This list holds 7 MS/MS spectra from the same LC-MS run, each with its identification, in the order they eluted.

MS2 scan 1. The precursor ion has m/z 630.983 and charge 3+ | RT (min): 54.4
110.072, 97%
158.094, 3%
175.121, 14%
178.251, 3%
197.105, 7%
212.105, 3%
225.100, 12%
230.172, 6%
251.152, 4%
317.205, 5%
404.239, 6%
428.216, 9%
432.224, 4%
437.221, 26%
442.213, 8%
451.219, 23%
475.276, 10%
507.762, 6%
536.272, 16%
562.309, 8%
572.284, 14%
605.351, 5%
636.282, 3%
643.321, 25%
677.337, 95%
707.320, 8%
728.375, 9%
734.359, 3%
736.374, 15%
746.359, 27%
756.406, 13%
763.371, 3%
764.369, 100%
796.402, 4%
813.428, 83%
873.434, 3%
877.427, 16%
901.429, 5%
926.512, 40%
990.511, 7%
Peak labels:
110.07 → imm. H
158.09 → y1-NH3
175.12 → y1
197.11 → internal-SH-CO
225.10 → internal-SH
230.17 → intact tag
251.15 → internal-HL
317.21 → b1
404.24 → b2
432.22 → y3
442.21 → b7-H2O^2
451.22 → b7^2
475.28 → b3
507.76 → b8^2
536.27 → b9^2
562.31 → b4
572.28 → y5-CH4SO
636.28 → y5
643.32 → y6-CH4SO
677.34 → b5
707.32 → y6
736.37 → a6
746.36 → b6-H2O
756.41 → y7-CH4SO
764.37 → b6
813.43 → y8-CH4SO
873.43 → a7
877.43 → y8
901.43 → b7
926.51 → y9-CH4SO
990.51 → y9
Proposed peptide: (+229.16)-SSASDSHLGIAGM(+15.99)QER
Match probability: 0.99
Theoretical neutral mass: 1889.9104 Da
Intensity explained: 91%
Protein: histidine kinase (Dhaf_1231, B8G173)
Residues: 438-453
Precursor neutral mass: 1889.927 Da
Residues the ladder does not order: G12-M13, Q14-E15

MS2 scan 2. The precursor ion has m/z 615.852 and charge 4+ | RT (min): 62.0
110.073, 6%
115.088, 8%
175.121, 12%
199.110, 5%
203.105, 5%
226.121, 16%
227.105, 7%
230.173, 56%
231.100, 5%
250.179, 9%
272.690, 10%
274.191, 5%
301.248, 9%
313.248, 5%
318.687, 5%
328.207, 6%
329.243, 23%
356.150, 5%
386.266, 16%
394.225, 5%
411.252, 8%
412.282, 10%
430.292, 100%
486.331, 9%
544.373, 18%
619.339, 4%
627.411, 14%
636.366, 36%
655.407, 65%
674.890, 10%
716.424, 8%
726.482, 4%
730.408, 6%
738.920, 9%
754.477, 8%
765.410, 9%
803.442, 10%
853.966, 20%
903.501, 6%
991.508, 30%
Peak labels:
110.07 → imm. H
175.12 → y1
199.11 → internal-TP
203.11 → internal-TE-CO
226.12 → internal-PQ
227.11 → internal-PE
230.17 → intact tag
231.10 → internal-TE
274.19 → y2
301.25 → a1
318.69 → y5^2
329.24 → b1
356.15 → internal-PEE
394.23 → y3-NH3
411.25 → y3
412.28 → b2-H2O
430.29 → b2
486.33 → internal-QK(+229.16)
619.34 → y5-NH3
627.41 → a4
636.37 → y5
655.41 → b4
674.89 → y9^2
716.42 → internal-TEQK(+229.16)
726.48 → a5
730.41 → y10-NH3^2
738.92 → y10^2
754.48 → b5
765.41 → y6
803.44 → y11^2
853.97 → y12^2
903.50 → y13^2
991.51 → y8
Proposed peptide: (+229.16)-VTPQVTEQK(+229.16)PEEPQHVR
Match probability: 0.99
Theoretical neutral mass: 2459.3538 Da
Intensity explained: 88%
Protein: Protein translocase subunit SecA (secA, Q24MT3)
Residues: 777-793
Precursor neutral mass: 2459.379 Da
Residues the ladder does not order: P3-Q4, P10-E11, P13-Q14

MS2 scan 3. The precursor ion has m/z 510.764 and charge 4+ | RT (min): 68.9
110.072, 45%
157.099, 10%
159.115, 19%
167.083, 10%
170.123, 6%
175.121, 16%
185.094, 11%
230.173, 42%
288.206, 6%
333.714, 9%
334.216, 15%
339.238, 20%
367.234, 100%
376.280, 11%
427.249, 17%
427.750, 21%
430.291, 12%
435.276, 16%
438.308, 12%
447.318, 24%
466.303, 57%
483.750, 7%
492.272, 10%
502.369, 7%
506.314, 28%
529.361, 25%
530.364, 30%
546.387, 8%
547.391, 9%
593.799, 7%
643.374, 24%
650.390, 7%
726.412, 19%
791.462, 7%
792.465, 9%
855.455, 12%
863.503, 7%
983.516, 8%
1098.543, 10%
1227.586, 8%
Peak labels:
110.07 → imm. H
157.10 → internal-PS-CO
167.08 → internal-PS-H2O
175.12 → y1
185.09 → internal-PS
230.17 → intact tag
288.21 → y2
339.24 → a1
367.23 → b1
435.28 → y3
438.31 → a2
466.30 → b2
506.31 → y4
643.37 → y5
650.39 → b4
726.41 → y6-CH4SO
855.46 → y7-CH4SO
983.52 → y8-CH4SO
1098.54 → y9-CH4SO
1227.59 → y10-CH4SO
Proposed peptide: (+229.16)-HVPSVEDQEM(+15.99)HAFLR
Match probability: 0.99
Theoretical neutral mass: 2039.0097 Da
Intensity explained: 64%
Protein: Probable GTP-binding protein EngB (engB, B8FVH0)
Residues: 118-132
Precursor neutral mass: 2039.027 Da
Residues the ladder does not order: P3-S4, V5-M10

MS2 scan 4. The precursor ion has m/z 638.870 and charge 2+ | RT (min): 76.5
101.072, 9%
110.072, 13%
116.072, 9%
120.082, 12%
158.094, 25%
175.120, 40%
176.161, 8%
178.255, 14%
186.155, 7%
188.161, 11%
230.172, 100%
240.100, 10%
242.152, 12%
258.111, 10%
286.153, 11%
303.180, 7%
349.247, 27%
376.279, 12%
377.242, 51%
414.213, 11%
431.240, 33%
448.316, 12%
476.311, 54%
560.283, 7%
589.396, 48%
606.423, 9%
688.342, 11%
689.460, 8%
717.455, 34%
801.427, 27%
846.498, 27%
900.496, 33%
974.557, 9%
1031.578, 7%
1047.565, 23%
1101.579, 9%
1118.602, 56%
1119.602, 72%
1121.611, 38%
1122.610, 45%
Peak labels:
101.07 → imm. Q
120.08 → imm. F
158.09 → y1-NH3
175.12 → y1
230.17 → intact tag
240.10 → internal-QE-H2O
242.15 → internal-LQ
258.11 → internal-QE
286.15 → y3-NH3
303.18 → y3
349.25 → a1
377.24 → b1
414.21 → y4-NH3
431.24 → y4
448.32 → a2
476.31 → b2
560.28 → y5
589.40 → b3
688.34 → y6
689.46 → a4
717.46 → b4
801.43 → y7
846.50 → b5
900.50 → y8
974.56 → b6
1031.58 → b7
Proposed peptide: (+229.16)-FVLQEQGAR
Match probability: 0.99
Theoretical neutral mass: 1275.7138 Da
Intensity explained: 66%
Protein: Glycine--tRNA ligase beta subunit (glyS, B8FUJ0)
Residues: 538-546
Precursor neutral mass: 1275.725 Da
Residues the ladder does not order: none

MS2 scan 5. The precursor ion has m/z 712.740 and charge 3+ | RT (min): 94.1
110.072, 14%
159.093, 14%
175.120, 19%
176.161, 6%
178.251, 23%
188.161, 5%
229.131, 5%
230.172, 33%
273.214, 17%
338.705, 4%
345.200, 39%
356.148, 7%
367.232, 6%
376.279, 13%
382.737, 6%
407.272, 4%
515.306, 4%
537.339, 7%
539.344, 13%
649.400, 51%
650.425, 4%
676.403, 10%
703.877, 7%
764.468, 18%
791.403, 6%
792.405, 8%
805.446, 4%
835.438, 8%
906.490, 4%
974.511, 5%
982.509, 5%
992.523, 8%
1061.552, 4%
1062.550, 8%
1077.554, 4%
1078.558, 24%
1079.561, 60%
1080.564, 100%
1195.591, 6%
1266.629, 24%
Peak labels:
110.07 → imm. H
230.17 → intact tag
338.71 → y3^2
367.23 → b1
376.28 → y1
382.74 → b5^2
537.34 → b3
539.34 → y2
650.43 → b4
676.40 → y3
764.47 → b5
805.45 → y4
Proposed peptide: (+229.16)-HLGINPEEVLEHYK(+229.16)
Match probability: 0.99
Theoretical neutral mass: 2135.1781 Da
Intensity explained: 22%
Protein: Transcriptional regulator, XRE family (Dhaf_3128, B8G090)
Residues: 60-73
Precursor neutral mass: 2135.198 Da
Residues the ladder does not order: L2-G3, P6-L10

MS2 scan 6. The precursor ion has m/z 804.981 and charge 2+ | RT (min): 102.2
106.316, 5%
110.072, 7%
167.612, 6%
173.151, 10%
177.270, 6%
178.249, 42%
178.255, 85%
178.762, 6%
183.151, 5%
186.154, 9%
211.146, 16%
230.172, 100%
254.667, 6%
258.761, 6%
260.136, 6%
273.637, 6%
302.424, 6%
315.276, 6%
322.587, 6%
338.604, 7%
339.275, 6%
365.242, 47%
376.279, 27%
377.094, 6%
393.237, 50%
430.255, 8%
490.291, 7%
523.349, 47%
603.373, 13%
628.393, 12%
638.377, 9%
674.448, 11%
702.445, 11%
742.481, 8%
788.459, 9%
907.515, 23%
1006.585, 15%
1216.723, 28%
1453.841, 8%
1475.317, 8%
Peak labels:
183.15 → internal-PL-CO
211.15 → internal-PL
230.17 → intact tag
365.24 → a1
376.28 → y1
393.24 → b1
490.29 → b2
523.35 → y2
603.37 → b3
638.38 → y3
674.45 → a4
702.45 → b4
788.46 → y5-H2O
907.52 → y6
1006.59 → y7
1216.72 → y9
Proposed peptide: (+229.16)-YPLVTPADFK(+229.16)
Match probability: 0.99
Theoretical neutral mass: 1607.9329 Da
Intensity explained: 60%
Protein: TRAP dicarboxylate transporter, DctP subunit (Dhaf_1067, B8FZQ3)
Residues: 183-192
Precursor neutral mass: 1607.947 Da
Residues the ladder does not order: T5-A7

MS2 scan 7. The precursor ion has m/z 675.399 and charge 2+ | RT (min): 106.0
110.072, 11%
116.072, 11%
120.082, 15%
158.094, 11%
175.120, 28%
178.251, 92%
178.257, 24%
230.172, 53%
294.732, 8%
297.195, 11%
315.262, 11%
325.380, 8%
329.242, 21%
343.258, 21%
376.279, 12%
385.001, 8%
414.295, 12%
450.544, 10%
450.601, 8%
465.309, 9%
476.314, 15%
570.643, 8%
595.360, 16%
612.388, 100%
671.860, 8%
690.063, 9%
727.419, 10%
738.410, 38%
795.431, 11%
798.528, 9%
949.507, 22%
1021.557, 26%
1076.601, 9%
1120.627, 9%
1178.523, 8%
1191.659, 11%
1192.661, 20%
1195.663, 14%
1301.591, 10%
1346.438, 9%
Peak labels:
120.08 → imm. F
158.09 → y1-NH3
175.12 → y1
230.17 → intact tag
329.24 → b1
476.31 → b2
595.36 → y6-NH3
612.39 → y6
727.42 → y7
738.41 → b4
795.43 → b5
949.51 → b7
1021.56 → y9
Proposed peptide: (+229.16)-VFFDGPGLIR
Match probability: 0.99
Theoretical neutral mass: 1348.7706 Da
Intensity explained: 49%
Protein: tRNA(Ile)-lysidine synthase (tilS, B8FZC9)
Residues: 384-393
Precursor neutral mass: 1348.783 Da
Residues the ladder does not order: P6-G7

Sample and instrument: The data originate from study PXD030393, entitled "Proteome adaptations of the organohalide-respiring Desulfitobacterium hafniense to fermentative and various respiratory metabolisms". Derived from Desulfitobacterium hafniense DCB-2. Sample conditions: strain: DCB-2; material: cells; extract: OFF-Gel peptide fraction; fraction: 05. The proteins were cleaved with trypsin. Instrument and fragmentation method: Orbitrap Fusion Lumos, HCD.